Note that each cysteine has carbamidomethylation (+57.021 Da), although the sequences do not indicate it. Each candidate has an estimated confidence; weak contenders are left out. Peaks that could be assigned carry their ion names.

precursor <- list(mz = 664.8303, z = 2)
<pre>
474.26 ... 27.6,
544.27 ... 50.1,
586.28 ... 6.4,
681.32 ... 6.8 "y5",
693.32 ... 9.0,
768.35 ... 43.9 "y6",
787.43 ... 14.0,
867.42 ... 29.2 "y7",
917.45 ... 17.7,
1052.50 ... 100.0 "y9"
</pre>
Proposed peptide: LYGQVSYVDER
Reliability: 90%
Alternatives: n/a
Modified residues: none
Formula: C59H89N15O20
Monoisotopic mass: 1327.6408 Da
Bond coverage: 4 of 10
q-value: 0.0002
Precursor neutral mass: 1327.646 Da
Order taken from the database: L1-Y2, G3-Q4, Y7-R11

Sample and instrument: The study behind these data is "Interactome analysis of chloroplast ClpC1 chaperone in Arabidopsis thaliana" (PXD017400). The specimen is from Arabidopsis thaliana. The digesting enzyme was trypsin. These spectra were measured on Q Exactive.